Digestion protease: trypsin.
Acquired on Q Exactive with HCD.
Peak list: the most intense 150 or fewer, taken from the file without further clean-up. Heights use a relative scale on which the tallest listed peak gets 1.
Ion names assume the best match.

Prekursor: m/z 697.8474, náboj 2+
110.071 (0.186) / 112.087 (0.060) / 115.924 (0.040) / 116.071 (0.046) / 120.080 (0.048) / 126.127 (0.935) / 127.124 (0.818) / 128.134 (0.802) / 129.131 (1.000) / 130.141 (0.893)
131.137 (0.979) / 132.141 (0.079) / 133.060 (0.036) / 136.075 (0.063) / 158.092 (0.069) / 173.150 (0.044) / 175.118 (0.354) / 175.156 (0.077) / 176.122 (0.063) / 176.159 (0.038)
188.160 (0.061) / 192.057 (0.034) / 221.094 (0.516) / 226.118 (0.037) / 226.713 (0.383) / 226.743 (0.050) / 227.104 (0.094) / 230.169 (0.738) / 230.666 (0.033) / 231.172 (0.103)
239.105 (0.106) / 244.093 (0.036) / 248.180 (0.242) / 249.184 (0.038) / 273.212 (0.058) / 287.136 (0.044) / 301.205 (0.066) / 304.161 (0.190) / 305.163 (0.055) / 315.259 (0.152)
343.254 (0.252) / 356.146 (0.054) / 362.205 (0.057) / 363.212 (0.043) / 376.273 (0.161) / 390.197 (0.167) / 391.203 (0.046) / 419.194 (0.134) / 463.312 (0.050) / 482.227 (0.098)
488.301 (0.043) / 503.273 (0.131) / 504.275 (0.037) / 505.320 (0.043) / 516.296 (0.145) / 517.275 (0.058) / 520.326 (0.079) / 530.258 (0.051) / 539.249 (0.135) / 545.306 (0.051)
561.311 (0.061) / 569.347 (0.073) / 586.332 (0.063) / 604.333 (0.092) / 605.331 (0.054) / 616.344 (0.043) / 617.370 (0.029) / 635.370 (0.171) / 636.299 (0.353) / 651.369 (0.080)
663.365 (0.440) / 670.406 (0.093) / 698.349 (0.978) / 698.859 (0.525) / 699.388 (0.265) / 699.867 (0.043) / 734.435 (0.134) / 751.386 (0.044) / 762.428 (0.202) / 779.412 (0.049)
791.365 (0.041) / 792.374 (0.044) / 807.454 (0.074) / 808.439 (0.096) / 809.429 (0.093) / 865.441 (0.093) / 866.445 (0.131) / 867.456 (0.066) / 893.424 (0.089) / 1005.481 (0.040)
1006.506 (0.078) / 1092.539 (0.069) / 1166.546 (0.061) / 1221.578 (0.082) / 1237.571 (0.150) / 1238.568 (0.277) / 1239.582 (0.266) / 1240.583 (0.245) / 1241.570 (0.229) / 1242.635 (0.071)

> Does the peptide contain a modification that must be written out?
Yes, the peptide has a TMT 6/10/11-plex tag on the N-terminus and carbamidomethylation on C1.

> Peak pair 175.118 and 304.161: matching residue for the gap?
The residue matching the gap of 129.043 is glutamate (E), residue mass 129.043.

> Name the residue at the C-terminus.
Residue: arginine (R).

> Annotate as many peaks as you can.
{"112.087": "imm. R-17", "120.080": "imm. F", "126.127": "reporter", "127.124": "reporter", "128.134": "reporter", "129.131": "reporter", "130.141": "reporter", "131.137": "reporter", "132.141": "reporter iso1", "158.092": "y1-17", "175.118": "y1", "176.122": "y1 iso1", "230.169": "intact tag", "231.172": "intact tag iso1", "287.136": "y2-17", "304.161": "y2", "305.163": "y2 iso1", "362.205": "a1", "390.197": "b1", "391.203": "b1 iso1", "503.273": "b2", "504.275": "b2 iso1", "530.258": "y4", "586.332": "b3-18", "604.333": "b3", "605.331": "b3 iso1", "751.386": "b4", "791.365": "y7", "808.439": "b5", "809.429": "b5 iso1", "865.441": "b6", "1005.481": "y9"}

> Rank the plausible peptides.
[TMT6plex]-C[Carbamidomethyl]LTFGGPEER
Conf.: almost certain
Other possibilities: -